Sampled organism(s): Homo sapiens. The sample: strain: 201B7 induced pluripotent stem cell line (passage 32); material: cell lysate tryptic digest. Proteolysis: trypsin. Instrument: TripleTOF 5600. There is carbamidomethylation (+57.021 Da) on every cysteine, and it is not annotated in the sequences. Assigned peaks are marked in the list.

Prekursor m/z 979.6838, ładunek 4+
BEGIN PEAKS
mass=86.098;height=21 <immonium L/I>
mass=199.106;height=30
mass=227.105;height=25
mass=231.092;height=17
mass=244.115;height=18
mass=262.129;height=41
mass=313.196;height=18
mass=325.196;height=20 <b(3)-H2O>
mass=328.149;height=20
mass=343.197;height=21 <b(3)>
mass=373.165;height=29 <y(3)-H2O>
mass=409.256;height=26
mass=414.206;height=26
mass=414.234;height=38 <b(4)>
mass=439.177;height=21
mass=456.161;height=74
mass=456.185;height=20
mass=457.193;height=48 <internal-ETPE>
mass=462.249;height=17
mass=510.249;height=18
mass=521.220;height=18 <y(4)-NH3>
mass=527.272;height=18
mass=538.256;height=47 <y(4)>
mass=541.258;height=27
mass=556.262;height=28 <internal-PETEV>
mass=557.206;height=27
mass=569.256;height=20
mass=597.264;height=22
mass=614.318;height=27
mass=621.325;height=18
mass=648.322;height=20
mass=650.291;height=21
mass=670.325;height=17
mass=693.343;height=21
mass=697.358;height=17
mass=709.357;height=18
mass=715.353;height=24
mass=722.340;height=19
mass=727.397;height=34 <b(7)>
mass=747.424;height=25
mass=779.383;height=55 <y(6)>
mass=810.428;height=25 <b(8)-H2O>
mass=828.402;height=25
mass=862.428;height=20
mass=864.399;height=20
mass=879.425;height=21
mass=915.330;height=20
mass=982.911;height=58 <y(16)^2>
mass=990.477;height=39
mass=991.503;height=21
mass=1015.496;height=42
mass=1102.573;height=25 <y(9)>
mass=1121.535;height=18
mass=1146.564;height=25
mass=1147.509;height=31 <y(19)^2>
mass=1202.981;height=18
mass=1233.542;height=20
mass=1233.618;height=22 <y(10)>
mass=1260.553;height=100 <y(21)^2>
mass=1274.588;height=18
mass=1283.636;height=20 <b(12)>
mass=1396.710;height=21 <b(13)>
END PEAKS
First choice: LTQAIAETPENDIPETEVEDDEGWMSHVLQFEDK (90%)
PTMs: none
Chemical formula: C169H255N41O64S
Calculated monoisotopic mass: 3914.7680 Da
Error: -15.8 ppm
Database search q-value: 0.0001
Source protein: Spliceosome-associated protein CWC27 homolog (CWC27, Q6UX04)
Residues: 396-429
Order taken from the database: L1-Q3, I5-E7, T8-D12, P14-E15, T16-V18, E19-W24, S26-V28, L29-Q30, F31-K34